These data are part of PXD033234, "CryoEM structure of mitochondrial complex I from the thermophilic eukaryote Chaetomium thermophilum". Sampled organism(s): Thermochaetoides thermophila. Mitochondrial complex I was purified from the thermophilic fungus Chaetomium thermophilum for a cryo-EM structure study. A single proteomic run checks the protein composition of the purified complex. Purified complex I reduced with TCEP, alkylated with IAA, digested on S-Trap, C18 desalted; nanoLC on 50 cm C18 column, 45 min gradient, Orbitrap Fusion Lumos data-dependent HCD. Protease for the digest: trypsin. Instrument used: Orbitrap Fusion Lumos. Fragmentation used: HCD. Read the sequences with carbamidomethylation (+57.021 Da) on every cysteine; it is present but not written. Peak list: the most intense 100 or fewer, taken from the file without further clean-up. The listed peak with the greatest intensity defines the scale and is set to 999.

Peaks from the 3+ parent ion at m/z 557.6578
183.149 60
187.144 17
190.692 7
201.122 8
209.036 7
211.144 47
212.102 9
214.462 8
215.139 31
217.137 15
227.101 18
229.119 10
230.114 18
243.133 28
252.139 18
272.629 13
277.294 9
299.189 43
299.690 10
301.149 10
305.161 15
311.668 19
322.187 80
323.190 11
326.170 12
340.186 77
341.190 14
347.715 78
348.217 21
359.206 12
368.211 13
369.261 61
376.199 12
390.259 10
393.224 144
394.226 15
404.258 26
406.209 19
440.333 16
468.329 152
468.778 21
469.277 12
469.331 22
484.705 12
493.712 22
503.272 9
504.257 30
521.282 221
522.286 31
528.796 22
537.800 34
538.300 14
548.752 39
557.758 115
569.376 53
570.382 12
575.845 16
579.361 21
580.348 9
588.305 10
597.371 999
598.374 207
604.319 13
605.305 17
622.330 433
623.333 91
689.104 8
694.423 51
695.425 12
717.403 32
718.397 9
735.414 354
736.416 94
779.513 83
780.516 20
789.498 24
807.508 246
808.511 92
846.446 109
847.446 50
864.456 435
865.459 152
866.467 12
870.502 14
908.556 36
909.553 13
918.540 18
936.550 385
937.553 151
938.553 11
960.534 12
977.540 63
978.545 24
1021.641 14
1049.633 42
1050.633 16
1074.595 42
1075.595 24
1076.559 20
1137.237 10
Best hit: RIVVEPLELTQAFR, 0.99
Modifications: none
Molecular formula: C76H127N21O21
Monoisotopic mass: 1669.9515 Da
Precursor error: +0.0 ppm
Bonds covered: 10 of 13
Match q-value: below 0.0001
Protein: NADH-ubiquinone oxidoreductase 30.4 kDa subunit-like protein (CTHT_0043400, G0S8U1)
Taxon: Chaetomium thermophilum
Order not shown by the fragments: R1-V3, F13-R14
What each peak is: y2 (322.19); y3 (393.22); y4 (521.28); y5 (622.33); y5++ (311.67); y6 (735.41); y6++ (368.21); y7 (864.46); y8 (977.54); y9 (1074.60); y9++ (537.80); b3 (369.26); b4 (468.33); b5 (597.37); b5++ (299.19); b6 (694.42); b6++ (347.72); b7 (807.51); b7++ (404.26); b8 (936.55); b8++ (468.78); b9 (1049.63); b10++ (575.85); y2-NH3 (305.16); y3-NH3 (376.20); y4-H2O (503.27); y4-NH3 (504.26); y5-H2O (604.32); y5-NH3 (605.31); y6-H2O (717.40); y6-H2O++ (359.21); y7-H2O (846.45); y9-H2O++ (528.80); b5-H2O (579.36); b5-NH3 (580.35); b7-H2O (789.50); b8-H2O (918.54); a4 (440.33); a5 (569.38); a7 (779.51); a8 (908.56); a9 (1021.64); PL-CO internal (183.15); LT-CO internal (187.14); VE-CO internal (201.12); PL internal (211.14); TQ-H2O internal (212.10); LT internal (215.14); EP internal (227.10); VE internal (229.12); TQ internal (230.11); LE internal (243.13); TQA internal (301.15); VEP internal (326.17); EPL internal (340.19); b5++ isotope (299.69); y2 isotope (323.19); EPL internal isotope (341.19); b6++ isotope (348.22); y3 isotope (394.23); b8++ isotope (469.28); b4 isotope (469.33); y4 isotope (522.29); y9++ isotope (538.30); a5 isotope (570.38); b5 isotope (598.37); y5 isotope (623.33); b6 isotope (695.43); y6 isotope (736.42); a7 isotope (780.52); b7 isotope (808.51); y7-H2O isotope (847.45); y7 isotope (865.46); y7 2nd isotope (866.47); a8 isotope (909.55); b8 isotope (937.55); b8 2nd isotope (938.55); y8 isotope (978.55); b9 isotope (1050.63); y9 isotope (1075.60)